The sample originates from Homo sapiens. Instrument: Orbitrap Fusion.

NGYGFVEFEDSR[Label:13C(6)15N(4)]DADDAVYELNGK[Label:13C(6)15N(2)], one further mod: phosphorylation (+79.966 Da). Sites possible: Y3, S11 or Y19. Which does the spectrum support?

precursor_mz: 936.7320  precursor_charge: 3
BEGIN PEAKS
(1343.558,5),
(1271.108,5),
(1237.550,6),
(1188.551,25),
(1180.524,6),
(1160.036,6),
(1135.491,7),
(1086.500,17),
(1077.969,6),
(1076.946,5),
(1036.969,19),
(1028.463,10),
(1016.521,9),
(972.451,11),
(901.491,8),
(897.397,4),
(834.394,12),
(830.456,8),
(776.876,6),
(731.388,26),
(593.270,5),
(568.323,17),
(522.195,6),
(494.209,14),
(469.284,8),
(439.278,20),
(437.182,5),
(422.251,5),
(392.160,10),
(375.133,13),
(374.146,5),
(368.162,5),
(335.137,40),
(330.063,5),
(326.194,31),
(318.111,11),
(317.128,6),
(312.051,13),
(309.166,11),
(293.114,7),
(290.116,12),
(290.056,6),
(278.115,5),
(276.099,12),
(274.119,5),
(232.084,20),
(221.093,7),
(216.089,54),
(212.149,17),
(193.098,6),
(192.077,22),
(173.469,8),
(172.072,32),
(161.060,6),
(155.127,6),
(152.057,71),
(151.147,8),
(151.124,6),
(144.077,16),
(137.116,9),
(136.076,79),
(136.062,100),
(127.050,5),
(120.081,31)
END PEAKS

ion(s): b3 at 335.137, b4 at 392.160 and y19++ at 1135.491 | fits: S11 | does not fit: Y3. Supporting ion data: y6 at 731.388, y8 at 901.491 and y9 at 1016.521. Fit: S11, not Y19. The residue carrying it is S11: NGYGFVEFEDS[Phospho]R[Label:13C(6)15N(4)]DADDAVYELNGK[Label:13C(6)15N(2)].

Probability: 99%
Fragment assignments:
imm. Y: 136.08
b3: 335.14
b2: 172.07
imm. F: 120.08
y3: 326.19
y6: 731.39
y21-H3PO4++: 1188.55
y4: 439.28
y18-H3PO4++: 1036.97
y19-H3PO4++: 1086.50
y2: 212.15
y5: 568.32
a2: 144.08
b4-NH3: 375.13
y15-H3PO4++: 834.39
y3-NH3: 309.17
b3-NH3: 318.11
y17-H3PO4++: 972.45
b4: 392.16
y9: 1016.52
y1-H2O: 137.12
y8: 901.49
y7: 830.46
internal YE: 293.11
internal GY: 221.09
y19++: 1135.49
b3-H2O: 317.13
y21++: 1237.55
y14-H3PO4++: 776.88
b5-NH3: 522.20
internal GY-CO: 193.10
y20-H3PO4++: 1160.04
y1: 155.13
y4-NH3: 422.25
internal GYG: 278.12
b4-H2O: 374.15
internal YGF: 368.16
y18-H2O++: 1076.95